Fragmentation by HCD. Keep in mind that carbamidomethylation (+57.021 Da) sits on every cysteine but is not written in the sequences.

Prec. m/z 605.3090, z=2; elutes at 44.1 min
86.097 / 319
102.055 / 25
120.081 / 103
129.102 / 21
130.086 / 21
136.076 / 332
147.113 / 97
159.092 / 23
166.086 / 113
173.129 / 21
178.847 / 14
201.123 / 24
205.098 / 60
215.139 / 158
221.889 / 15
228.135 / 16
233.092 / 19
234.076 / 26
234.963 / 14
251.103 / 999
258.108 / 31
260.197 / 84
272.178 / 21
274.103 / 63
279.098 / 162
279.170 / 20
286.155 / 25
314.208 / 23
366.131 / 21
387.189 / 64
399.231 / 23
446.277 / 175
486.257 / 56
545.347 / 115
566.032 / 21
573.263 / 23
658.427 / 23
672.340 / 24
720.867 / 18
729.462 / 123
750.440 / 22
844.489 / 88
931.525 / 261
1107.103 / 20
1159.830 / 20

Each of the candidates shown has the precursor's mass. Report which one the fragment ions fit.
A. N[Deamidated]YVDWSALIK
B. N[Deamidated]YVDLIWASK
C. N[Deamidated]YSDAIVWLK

(C)
Matched b and y ions per candidate: 4 for A, 3 for B and 10 for C.

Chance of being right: 0.99
Labelled peaks: 86.097 [Imm-L/I], 129.102 [y1-H2O], 130.086 [y1-NH3], 136.076 [Imm-Y], 147.113 [y1], 159.092 [Imm-W], 251.103 [a2], 260.197 [y2], 274.103 [SDA internal], 279.098 [b2], 286.155 [VW internal], 366.131 [b3], 387.189 [SDAI internal], 446.277 [y3], 545.347 [y4], 658.427 [y5], 729.462 [y6], 844.489 [y7], 931.525 [y8]